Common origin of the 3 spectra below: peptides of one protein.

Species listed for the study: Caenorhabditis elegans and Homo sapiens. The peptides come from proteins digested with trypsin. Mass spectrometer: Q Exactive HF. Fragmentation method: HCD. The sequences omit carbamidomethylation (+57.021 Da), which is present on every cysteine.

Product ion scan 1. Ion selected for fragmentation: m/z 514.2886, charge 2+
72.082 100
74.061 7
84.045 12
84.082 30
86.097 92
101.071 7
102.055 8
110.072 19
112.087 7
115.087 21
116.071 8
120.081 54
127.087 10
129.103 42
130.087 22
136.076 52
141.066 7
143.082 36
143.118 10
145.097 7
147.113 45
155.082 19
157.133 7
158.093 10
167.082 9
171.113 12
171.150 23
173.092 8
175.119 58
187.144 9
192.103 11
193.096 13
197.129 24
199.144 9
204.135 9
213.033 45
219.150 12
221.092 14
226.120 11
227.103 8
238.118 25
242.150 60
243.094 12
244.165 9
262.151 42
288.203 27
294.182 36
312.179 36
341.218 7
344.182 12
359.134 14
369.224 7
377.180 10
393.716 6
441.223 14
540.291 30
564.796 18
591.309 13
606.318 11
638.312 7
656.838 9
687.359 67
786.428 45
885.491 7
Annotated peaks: 175.119 -> y1 +R, 312.179 -> y2 +H, 441.223 -> y3 +E, 540.291 -> y4 +V, 687.359 -> y5 +F, 344.182 -> y5^2, 786.428 -> y6 +V, 393.716 -> y6^2, 885.491 -> y7 +V, 143.082 -> b2 +AA, 242.150 -> b3 +V, 341.218 -> b4 +V, 158.093 -> y1-NH3, 115.087 -> a2, 143.118 -> int. AV-CO, 171.113 -> int. AV, 171.150 -> int. VV-CO, 199.144 -> int. VV, 72.082 -> imm(V), 84.045 -> imm(E-H2O), 102.055 -> imm(E), 110.072 -> imm(H), 112.087 -> imm(R-NH3), 120.081 -> imm(F)
Putative peptide: AAVVFVEHR [high, 99%]

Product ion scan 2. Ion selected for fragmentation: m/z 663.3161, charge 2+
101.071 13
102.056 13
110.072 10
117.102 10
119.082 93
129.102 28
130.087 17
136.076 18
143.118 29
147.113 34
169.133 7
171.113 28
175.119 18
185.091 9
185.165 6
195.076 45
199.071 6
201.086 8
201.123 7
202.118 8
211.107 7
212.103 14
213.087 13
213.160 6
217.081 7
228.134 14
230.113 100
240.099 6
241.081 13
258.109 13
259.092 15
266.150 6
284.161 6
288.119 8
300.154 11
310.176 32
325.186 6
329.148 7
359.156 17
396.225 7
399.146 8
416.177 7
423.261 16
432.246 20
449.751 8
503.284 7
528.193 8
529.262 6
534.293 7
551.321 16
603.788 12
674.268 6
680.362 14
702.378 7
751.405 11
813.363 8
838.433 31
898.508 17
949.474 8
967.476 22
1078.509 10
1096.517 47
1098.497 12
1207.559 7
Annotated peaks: 147.113 -> y1 +K, 310.176 -> y2 +Y, 423.261 -> y3 +L, 551.321 -> y4 +Q, 680.362 -> y5 +E, 751.405 -> y6 +A, 838.433 -> y7 +S, 967.476 -> y8 +E, 1096.517 -> y9 +E, 230.113 -> b2 +TQ, 359.156 -> b3 +E, 129.102 -> y1-H2O, 130.087 -> y1-NH3, 534.293 -> y4-NH3, 1078.509 -> y9-H2O, 1207.559 -> y10-NH3, 603.788 -> y10-H2O^2, 212.103 -> b2-H2O, 213.087 -> b2-NH3, 202.118 -> a2, 199.071 -> int. ES-H2O, 201.086 -> int. AE, 217.081 -> int. ES, 240.099 -> int. QE-H2O, 241.081 -> int. EE-H2O, 258.109 -> int. QE, 259.092 -> int. EE, 288.119 -> int. ESA, 329.148 -> int. AEQ, 416.177 -> int. SAEQ, 101.071 -> imm(Q), 102.056 -> imm(E), 136.076 -> imm(Y)
Putative peptide: TQEESAEQLYK [high, 99%]
Likely also present: AVEEPVQAAPTSK (2+), giving 171.113 -> b2, 300.154 -> b3, 432.246 -> y4, 503.284 -> y5, 702.378 -> y7

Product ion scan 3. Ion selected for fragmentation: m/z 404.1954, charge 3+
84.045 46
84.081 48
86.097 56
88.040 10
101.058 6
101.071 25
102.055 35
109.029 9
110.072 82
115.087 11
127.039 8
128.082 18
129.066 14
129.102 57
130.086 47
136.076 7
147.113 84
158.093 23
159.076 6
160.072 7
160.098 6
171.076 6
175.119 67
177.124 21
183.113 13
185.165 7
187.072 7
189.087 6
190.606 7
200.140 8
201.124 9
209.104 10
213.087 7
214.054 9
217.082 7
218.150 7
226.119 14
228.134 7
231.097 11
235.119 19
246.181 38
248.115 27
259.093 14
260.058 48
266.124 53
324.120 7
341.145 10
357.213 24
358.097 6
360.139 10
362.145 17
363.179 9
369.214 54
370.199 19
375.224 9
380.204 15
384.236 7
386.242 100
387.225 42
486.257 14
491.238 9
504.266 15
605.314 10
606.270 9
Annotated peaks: 147.113 -> y1 +K, 246.181 -> y2 +V, 375.224 -> y3 +E, 504.266 -> y4 +E, 605.314 -> y5 +T, 129.066 -> b2 +GA, 266.124 -> b3 +H, 363.179 -> b4 +P, 491.238 -> b5 +Q, 129.102 -> y1-H2O, 130.086 -> y1-NH3, 357.213 -> y3-H2O, 486.257 -> y4-H2O, 248.115 -> b3-H2O, 101.071 -> a2, 341.145 -> int. PQD, 360.139 -> int. TEE, 84.045 -> imm(E-H2O), 84.081 -> imm(K-NH3), 88.040 -> imm(D), 102.055 -> imm(E), 110.072 -> imm(H)
Putative peptide: GAHPQDTEEVK [high, 99%]

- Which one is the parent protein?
  Prolyl carboxy peptidase like protein 5 (pcp-5, P34676, Caenorhabditis elegans).

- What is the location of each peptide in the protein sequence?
  AAVVFVEHR (107-115), TQEESAEQLYK (315-325), GAHPQDTEEVK (472-482).

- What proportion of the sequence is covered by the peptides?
  covered=31; length=507 residues; coverage=6%